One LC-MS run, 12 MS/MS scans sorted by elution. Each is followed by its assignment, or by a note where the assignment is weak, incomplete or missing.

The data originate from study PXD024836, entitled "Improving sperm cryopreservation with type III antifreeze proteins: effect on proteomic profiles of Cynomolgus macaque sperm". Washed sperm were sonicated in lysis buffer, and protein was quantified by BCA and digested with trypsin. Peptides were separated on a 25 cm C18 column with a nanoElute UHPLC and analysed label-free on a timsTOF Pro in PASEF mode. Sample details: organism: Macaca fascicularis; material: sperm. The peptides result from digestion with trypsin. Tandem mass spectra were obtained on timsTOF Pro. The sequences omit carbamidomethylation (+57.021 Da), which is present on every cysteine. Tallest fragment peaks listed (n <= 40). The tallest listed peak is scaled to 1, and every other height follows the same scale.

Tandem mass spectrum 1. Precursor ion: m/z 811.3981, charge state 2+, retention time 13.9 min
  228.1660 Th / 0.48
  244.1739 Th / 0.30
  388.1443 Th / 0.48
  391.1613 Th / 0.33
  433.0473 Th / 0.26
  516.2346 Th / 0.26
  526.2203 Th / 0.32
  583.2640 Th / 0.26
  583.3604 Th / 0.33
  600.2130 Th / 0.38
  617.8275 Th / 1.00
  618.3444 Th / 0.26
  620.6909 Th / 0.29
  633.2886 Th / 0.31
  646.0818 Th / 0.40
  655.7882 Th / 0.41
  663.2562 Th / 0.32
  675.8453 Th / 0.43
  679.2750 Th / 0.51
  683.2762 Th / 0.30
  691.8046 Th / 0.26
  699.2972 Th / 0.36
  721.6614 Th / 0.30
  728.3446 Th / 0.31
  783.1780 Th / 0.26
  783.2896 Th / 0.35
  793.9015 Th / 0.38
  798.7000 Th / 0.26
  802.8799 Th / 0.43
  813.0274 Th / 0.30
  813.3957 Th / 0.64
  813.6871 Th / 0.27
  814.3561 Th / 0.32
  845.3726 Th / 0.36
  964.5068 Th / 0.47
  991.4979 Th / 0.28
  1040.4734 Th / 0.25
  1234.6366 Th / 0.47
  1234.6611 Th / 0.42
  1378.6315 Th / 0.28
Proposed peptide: SGQDPDHFRPAGLPK - 40%
Peak assignments: y11++ (617.8275) | b4 (388.1443) | precursor-NH3++ (802.8799) | y11 (1234.6611) | b6 (600.2130) | b12++ (633.2886) | b13 (1378.6315) | b9 (1040.4734)

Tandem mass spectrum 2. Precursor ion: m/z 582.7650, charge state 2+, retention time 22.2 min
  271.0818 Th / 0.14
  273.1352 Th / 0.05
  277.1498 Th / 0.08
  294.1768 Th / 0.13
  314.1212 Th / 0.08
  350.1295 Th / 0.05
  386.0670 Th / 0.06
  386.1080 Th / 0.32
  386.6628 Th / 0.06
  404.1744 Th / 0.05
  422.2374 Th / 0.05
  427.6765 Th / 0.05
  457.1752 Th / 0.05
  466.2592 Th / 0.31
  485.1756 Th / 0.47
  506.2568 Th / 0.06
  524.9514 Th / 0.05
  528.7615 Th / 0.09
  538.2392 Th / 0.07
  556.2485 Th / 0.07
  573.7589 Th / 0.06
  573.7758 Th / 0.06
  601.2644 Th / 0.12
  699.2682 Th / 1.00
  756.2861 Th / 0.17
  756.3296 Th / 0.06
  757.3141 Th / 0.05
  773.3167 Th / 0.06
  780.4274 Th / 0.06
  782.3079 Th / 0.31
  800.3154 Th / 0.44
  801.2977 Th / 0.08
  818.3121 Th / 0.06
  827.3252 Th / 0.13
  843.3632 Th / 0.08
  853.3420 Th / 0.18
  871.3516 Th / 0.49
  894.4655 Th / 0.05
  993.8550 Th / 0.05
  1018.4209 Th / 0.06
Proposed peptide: QCD(-h2o)VVDTAFK - 60%; or QCDVVD(-h2o)TAFK - 20%
Positional isomers that this scan does not fully resolve.
Peak assignments, taking the likeliest candidate: b6 (699.2682) | b8 (871.3516) | b4 (485.1756) | b7 (800.3154) | b3 (386.1080) | b7-H2O (782.3079) | y4 (466.2592) | b8-H2O (853.3420) | b2-H2O (271.0818) | y2 (294.1768) | y2-NH3 (277.1498) | b9 (1018.4209) | precursor-H2O++ (573.7589)

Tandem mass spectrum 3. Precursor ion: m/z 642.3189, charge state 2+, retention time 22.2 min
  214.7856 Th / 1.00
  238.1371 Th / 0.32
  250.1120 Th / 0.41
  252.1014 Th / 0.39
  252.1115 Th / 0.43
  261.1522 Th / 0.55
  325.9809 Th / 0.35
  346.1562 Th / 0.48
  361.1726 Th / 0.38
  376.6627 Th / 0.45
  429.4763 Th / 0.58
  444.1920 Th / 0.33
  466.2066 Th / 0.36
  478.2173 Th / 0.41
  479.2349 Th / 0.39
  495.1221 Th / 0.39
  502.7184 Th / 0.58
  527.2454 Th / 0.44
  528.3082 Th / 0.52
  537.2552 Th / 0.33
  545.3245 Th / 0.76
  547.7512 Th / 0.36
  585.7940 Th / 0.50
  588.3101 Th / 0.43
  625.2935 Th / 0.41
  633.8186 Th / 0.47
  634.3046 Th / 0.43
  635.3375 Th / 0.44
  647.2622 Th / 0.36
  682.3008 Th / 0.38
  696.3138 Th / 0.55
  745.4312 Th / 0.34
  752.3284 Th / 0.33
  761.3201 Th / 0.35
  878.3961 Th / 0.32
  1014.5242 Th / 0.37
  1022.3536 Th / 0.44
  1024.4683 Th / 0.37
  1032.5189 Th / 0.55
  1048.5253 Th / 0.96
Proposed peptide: unidentified

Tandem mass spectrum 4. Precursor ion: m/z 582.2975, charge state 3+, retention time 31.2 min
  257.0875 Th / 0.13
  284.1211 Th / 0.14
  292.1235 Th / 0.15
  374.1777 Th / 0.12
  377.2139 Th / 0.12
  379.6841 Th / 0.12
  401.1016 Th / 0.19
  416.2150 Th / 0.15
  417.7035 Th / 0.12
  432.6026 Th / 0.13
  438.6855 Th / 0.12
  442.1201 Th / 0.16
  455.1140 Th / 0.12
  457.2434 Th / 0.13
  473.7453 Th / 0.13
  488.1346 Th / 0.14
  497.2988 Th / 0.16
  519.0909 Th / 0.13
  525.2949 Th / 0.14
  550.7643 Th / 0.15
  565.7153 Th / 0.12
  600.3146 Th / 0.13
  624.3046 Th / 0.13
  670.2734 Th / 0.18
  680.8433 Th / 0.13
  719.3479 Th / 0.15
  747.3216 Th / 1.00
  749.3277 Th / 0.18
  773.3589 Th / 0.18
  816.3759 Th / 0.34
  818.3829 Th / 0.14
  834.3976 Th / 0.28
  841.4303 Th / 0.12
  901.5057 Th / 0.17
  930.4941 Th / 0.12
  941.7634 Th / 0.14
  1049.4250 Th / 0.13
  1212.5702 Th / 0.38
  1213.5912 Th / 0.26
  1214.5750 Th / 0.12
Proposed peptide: no peptide assigned

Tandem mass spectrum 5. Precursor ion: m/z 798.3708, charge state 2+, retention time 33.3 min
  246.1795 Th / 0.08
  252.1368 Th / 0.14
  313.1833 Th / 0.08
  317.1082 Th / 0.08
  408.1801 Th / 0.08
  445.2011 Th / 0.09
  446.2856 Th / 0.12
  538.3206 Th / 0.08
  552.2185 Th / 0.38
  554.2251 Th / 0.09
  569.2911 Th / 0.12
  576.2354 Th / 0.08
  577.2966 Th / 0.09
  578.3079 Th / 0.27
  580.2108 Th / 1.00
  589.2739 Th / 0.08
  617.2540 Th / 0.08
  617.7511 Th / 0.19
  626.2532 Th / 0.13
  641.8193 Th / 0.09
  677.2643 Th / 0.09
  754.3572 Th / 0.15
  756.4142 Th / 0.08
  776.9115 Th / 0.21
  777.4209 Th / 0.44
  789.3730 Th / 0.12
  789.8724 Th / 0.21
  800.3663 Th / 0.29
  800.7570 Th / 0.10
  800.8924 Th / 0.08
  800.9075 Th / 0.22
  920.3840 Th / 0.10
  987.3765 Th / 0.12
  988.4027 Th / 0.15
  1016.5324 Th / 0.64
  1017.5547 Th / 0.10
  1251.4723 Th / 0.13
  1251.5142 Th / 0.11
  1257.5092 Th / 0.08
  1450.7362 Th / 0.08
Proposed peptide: (pyro)-EAMEHPYFYTVVK - 70%
Peak assignments: b5 (580.2108) | y8 (1016.5324) | a5 (552.2185) | precursor-H2O++ M+1 (789.8724) | b10++ (626.2532) | precursor-H2O++ (789.3730) | y10++ (641.8193) | y9++ (577.2966) | b6 (677.2643) | y6 (756.4142) | y2 (246.1795) | b10-H2O++ (617.2540)

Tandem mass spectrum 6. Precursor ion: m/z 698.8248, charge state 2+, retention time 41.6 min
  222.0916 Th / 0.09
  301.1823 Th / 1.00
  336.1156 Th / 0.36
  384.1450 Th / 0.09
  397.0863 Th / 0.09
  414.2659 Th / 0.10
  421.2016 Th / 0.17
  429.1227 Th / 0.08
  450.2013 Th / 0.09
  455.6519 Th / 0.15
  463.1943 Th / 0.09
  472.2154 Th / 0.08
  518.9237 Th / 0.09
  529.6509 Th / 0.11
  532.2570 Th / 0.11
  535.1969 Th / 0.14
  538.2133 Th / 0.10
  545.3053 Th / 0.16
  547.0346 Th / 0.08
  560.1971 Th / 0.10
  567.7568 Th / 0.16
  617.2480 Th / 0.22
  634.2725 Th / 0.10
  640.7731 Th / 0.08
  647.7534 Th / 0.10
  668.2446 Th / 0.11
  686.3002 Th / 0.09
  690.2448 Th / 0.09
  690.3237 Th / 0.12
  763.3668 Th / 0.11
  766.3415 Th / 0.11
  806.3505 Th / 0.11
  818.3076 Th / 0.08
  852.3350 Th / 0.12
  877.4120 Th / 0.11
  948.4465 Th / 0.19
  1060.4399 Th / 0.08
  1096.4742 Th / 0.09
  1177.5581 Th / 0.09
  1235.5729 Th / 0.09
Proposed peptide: YGDLANW(diox)MIPGK - 90%
PTMs: dioxidation on W7
Precursor error: -10.2 ppm
Backbone bonds with an ion: 7 of 11
Peak assignments: y3 (301.1823) | b3 (336.1156) | b6-NH3 (617.2480) | y8 (948.4465) | y5 (545.3053) | b7 (852.3350) | y7 (877.4120) | y6 (763.3668) | y4 (414.2659) | b6 (634.2725) | int W(diox)MI (463.1943) | b9 (1096.4742)

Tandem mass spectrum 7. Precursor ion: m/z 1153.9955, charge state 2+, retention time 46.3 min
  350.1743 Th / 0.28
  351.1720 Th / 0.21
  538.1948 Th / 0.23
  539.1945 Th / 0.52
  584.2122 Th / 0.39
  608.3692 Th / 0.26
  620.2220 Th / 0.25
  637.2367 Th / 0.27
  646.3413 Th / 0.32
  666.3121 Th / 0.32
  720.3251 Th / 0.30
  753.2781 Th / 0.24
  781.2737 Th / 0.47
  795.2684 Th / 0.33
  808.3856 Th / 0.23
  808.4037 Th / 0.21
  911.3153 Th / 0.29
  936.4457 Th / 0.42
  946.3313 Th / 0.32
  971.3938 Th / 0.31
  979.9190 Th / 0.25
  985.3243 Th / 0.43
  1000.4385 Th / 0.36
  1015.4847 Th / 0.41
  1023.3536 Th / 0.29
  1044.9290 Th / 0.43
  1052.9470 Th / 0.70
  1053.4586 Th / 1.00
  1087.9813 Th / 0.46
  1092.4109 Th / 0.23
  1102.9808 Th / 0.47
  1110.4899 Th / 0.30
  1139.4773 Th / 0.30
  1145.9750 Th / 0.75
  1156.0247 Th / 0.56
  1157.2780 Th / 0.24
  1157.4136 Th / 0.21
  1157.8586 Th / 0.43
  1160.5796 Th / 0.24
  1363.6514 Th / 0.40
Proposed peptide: FCETNEYGGNSLSKPCIFPS - 85%
PTMs: only the fixed ones
Precursor error: -9.5 ppm
Backbone bonds with an ion: 7 of 19
Peak assignments: b18++ (1052.9470) | b6 (781.2737) | y13 (1363.6514) | y18++ (1000.4385) | y6 (720.3251) | y3 (350.1743) | a6 (753.2781) | b4 (538.1948)

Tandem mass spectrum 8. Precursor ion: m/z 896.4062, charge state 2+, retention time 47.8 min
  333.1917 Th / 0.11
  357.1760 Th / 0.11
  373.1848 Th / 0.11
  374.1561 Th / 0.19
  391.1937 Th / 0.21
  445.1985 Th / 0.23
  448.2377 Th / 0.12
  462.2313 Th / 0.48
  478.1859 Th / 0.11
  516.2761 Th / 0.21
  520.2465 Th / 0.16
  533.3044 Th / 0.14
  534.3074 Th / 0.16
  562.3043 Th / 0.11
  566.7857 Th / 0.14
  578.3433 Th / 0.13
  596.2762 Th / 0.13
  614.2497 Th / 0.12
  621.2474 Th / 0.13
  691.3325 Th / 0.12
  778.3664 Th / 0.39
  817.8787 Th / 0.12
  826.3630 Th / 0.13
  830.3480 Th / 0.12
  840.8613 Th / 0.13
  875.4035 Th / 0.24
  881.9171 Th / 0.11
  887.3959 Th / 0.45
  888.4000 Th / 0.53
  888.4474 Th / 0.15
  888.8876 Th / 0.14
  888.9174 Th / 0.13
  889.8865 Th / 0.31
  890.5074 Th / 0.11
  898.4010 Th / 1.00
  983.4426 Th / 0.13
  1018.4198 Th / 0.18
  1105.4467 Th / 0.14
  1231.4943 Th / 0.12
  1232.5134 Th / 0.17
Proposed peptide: unassigned

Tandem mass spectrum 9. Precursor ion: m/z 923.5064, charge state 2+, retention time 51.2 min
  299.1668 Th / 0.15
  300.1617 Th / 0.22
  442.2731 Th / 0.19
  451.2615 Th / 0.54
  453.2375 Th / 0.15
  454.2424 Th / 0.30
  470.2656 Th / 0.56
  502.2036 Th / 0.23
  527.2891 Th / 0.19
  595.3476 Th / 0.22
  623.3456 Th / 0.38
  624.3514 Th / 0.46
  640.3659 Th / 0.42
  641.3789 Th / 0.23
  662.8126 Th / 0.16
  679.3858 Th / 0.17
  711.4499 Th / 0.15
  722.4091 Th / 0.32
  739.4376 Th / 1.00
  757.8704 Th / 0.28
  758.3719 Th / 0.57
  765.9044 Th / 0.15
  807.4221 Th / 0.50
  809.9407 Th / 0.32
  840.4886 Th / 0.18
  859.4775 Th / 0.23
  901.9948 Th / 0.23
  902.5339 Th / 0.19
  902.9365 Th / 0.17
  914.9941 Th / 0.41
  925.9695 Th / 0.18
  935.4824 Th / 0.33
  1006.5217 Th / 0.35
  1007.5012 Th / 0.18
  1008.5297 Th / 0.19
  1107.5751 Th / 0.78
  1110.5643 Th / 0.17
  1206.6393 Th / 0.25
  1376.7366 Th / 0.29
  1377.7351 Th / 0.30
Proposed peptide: GAVK(carb)AGLVTAQENLLYR - 85%
PTMs: carbamylation on K4
Precursor error: -6.8 ppm
Backbone bonds with an ion: 10 of 16
Peak assignments: b8 (739.4376) | y9 (1107.5751) | b5 (470.2656) | y3 (451.2615) | y6 (807.4221) | b7 (640.3659) | precursor-NH3++ (914.9941) | b7-NH3 (623.3456) | y8 (1006.5217) | y7 (935.4824) | y14++ (809.9407) | b8-NH3 (722.4091) | b14-H2O (1377.7351) | y12 (1376.7366) | y10 (1206.6393) | y15++ (859.4775) | int K(carb)AG (300.1617) | b6 (527.2891) | a5 (442.2731) | b9 (840.4886) | b5-NH3 (453.2375)

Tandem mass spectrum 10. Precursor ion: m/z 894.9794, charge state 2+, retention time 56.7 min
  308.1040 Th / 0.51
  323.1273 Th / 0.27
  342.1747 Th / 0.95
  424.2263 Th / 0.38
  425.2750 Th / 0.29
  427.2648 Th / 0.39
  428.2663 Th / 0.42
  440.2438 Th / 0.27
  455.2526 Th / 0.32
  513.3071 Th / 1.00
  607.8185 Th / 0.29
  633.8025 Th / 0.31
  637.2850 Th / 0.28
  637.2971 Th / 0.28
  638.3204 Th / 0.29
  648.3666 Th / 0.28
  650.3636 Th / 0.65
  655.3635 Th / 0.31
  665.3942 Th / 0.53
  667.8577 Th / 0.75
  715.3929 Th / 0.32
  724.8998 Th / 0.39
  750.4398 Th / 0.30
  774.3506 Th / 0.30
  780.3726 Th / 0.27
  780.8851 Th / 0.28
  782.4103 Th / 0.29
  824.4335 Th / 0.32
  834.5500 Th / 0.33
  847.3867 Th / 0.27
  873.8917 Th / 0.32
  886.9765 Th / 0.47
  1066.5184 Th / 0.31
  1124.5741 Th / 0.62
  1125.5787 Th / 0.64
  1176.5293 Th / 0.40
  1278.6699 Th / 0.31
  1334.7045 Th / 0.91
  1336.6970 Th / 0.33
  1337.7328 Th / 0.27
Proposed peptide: LNNLPLPDYVHPQLR - 85%
PTMs: none
Precursor error: -13.4 ppm
Backbone bonds with an ion: 5 of 14
Peak assignments: y4 (513.3071) | b3 (342.1747) | y11 (1334.7045) | y11++ (667.8577) | y5 (650.3636) | y9 M+1 (1125.5787) | y9 (1124.5741) | b6 (665.3942) | a4 (427.2648) | b4 (455.2526) | y12-H2O++ (715.3929) | b6-NH3 (648.3666)

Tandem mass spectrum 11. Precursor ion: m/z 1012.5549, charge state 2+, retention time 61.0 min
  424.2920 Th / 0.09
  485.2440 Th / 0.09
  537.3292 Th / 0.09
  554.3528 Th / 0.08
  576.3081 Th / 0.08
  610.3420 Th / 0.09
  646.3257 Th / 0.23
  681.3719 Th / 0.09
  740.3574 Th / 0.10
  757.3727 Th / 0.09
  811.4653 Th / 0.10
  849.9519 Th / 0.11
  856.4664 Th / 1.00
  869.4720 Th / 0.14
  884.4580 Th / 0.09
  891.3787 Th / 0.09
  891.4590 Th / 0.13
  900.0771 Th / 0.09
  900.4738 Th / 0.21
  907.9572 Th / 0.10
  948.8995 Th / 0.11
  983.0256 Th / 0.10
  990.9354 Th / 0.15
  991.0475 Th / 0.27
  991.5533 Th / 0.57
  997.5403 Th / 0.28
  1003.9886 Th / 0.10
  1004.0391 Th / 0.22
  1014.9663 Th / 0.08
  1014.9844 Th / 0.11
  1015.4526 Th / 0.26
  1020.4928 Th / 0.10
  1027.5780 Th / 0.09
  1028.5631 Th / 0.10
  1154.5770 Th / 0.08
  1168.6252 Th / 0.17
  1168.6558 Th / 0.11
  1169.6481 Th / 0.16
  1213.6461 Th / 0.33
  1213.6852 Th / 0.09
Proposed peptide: LITINQQWK(carb)PIEELQK - 40%
Peak assignments: y7 (856.4664) | y9 (1213.6461) | b8 (997.5403) | precursor-NH3++ (1004.0391) | b9 (1168.6558) | b7 (811.4653) | y8 (1027.5780) | b5-H2O (537.3292) | b11-NH3++ (681.3719) | b9-NH3++ (576.3081)

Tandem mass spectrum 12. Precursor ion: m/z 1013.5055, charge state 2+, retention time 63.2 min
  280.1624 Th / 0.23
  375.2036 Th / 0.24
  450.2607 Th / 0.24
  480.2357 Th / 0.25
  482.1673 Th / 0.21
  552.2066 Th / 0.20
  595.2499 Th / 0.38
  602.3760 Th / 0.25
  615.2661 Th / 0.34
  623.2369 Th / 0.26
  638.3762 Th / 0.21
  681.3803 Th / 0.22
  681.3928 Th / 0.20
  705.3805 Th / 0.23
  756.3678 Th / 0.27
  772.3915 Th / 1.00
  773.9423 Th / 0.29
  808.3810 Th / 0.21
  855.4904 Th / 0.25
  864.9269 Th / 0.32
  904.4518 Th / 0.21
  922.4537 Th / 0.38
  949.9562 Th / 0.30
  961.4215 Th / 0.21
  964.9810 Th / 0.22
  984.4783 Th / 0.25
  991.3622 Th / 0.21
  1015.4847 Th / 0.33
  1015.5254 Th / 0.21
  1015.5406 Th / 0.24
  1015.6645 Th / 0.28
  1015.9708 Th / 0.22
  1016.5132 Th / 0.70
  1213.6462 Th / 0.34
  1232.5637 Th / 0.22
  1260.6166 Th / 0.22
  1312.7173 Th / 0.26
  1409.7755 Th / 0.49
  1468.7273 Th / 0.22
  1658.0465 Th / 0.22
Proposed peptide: PSIIGVNNHECGFLLPMK - 70%
Peak assignments: y15++ (864.9269) | y3 (375.2036) | b5-H2O (450.2607) | b3-H2O (280.1624) | y17++ (964.9810) | y14++ (808.3810) | b7 (681.3928)